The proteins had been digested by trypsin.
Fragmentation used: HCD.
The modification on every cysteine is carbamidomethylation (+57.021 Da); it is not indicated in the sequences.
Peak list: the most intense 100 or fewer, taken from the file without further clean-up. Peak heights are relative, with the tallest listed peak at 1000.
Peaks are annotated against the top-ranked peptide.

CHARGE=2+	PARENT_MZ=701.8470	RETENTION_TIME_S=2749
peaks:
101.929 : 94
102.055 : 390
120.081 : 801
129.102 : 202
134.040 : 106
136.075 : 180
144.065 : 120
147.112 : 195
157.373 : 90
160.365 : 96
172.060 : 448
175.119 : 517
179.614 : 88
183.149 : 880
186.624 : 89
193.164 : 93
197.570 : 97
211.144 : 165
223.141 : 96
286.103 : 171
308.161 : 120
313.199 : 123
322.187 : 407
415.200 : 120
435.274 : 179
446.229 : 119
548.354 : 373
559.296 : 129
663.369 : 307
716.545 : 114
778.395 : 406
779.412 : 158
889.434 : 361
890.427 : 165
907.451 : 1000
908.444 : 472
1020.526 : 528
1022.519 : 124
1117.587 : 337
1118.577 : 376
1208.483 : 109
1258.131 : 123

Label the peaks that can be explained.
102.055  imm E
120.081  imm F
144.065  a1
172.060  b1
175.119  y1
183.149  PI-CO internal
211.144  PI internal
286.103  b2
322.187  y2
435.274  y3
548.354  y4
559.296  y9^2+
889.434  y7-H2O
907.451  y7
1020.526  y8
1117.587  y9

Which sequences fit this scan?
{"(+42.01)-ENPIEDDLIFR": "99%"}